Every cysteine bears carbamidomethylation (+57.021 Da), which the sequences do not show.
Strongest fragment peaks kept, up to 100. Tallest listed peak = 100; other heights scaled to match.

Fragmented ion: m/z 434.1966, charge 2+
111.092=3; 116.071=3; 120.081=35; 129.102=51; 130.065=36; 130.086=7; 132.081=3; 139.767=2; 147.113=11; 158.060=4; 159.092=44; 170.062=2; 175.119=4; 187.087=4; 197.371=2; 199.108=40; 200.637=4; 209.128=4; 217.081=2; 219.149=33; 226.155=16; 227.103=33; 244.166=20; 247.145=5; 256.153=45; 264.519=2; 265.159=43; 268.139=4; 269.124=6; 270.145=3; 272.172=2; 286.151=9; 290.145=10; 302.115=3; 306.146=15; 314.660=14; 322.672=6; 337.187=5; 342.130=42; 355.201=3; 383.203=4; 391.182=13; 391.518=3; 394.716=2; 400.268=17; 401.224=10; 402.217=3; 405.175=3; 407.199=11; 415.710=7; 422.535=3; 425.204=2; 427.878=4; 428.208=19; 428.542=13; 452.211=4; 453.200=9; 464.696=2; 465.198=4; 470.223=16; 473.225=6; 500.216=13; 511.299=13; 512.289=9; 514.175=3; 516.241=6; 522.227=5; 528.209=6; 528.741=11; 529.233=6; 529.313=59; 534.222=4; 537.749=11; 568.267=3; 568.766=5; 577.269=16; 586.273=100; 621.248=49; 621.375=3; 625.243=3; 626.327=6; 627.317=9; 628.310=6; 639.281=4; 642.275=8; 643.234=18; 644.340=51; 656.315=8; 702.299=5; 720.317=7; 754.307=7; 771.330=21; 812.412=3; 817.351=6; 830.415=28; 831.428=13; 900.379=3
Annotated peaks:
* 175.119 = y1 +R
* 290.145 = y2 +D
* 405.175 = y3 +D
* 621.248 = y5 +SE
* 720.317 = y6 +V
* 247.145 = b2 +FV
* 219.149 = a2
* 120.081 = imm. F
Proposed peptides: {"FVSEDDR": "probable"}
Formula: C36H54N10O15; Theoretical neutral mass: 866.3770 Da; Error: +1.9 ppm; Intensity explained: 11%; From protein: Heat shock 70 kDa protein 4 (Hspa4, Q61316); Order taken from the database: S3-E4
Looks chimeric with: KPEDWDERPK (3+, m/z 433.88): y1 147.113, b2 226.155, y2 244.166, b3 355.201, y3 400.268, b4 470.223, y4 529.313, y5 644.340, b6 771.330, y6 830.415, b7 900.379

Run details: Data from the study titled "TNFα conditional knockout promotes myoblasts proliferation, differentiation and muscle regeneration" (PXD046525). The sample analysed here came from Mus musculus. Recorded for this sample: material: primary myoblasts; genotype: floxed control (Tnf flox); time: 2 days differentiation; extract: cytoplasmic protein fraction. The protease here was trypsin. Instrument: Orbitrap Exploris 480, HCD.